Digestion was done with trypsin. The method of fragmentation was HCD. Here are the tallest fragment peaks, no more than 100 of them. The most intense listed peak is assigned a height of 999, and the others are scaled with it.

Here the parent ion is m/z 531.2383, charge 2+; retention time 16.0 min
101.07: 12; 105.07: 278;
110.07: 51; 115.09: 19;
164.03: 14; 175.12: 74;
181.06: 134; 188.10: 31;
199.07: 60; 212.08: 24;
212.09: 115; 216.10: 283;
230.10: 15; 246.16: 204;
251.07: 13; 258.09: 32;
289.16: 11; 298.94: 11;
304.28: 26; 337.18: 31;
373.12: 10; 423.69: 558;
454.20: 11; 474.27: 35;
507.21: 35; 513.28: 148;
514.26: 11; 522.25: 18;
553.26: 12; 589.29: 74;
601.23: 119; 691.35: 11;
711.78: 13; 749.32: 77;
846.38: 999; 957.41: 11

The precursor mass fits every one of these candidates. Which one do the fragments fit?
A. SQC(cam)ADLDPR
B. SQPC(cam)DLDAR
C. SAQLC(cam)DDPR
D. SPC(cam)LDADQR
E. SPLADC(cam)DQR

B
Matched b and y fragment ions: 4 for A, 8 for B, 1 for C, 1 for D and 1 for E.

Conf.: 99%
Fragment matches: imm(Q) 101.07 | y1+ 175.12 | a2+ 188.10 | b2-NH3+ 199.07 | b2+ 216.10 | PC(cam)-CO internal 230.10 | y2+ 246.16 | PC(cam) internal 258.09 | PC(cam)D internal 373.12 | y7++ 423.69 | y4+ 474.27 | y5+ 589.29 | PC(cam)DLD internal 601.23 | y6+ 749.32 | y7+ 846.38 | y8-NH3+ 957.41